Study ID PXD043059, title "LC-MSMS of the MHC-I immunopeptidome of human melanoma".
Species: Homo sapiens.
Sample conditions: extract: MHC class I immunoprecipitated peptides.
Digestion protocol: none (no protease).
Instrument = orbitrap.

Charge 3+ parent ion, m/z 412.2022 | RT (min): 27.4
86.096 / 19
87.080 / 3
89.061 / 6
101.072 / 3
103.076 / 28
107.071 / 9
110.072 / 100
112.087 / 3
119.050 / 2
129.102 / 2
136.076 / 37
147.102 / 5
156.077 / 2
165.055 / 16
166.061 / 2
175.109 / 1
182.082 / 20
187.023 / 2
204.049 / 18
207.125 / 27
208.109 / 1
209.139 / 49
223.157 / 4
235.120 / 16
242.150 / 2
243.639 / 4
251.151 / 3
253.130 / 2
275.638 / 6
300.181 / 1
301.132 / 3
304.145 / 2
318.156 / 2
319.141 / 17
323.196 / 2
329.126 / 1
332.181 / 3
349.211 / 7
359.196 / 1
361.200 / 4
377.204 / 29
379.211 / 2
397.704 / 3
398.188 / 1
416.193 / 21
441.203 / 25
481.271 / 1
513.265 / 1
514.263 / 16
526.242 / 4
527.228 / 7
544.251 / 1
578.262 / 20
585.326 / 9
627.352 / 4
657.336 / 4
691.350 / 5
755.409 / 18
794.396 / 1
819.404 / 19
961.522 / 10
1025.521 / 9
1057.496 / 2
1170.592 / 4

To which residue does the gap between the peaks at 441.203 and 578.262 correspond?
With a residue mass of 137.059, histidine (H) matches the gap of 137.059.

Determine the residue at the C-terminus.
Y, that is, tyrosine.

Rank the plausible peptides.
RM(+15.99)HHIQPHY [firm]

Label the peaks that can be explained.
182.082 -> y1, 319.141 -> y2, 416.193 -> y3, 544.251 -> y4, 657.336 -> y5, 794.396 -> y6, 397.704 -> y6^2, 304.145 -> b2, 441.203 -> b3, 578.262 -> b4, 691.350 -> b5, 819.404 -> b6, 301.132 -> y2-18, 526.242 -> y4-18, 527.228 -> y4-17, 377.204 -> b3-64, 514.263 -> b4-64, 627.352 -> b5-64, 755.409 -> b6-64, 207.125 -> int PH-28, 223.157 -> int HI-28, 235.120 -> int PH, 242.150 -> int IQ, 251.151 -> int HI, 379.211 -> int HIQ, 86.096 -> imm L/I, 101.072 -> imm Q, 110.072 -> imm H, 112.087 -> imm R-17, 136.076 -> imm Y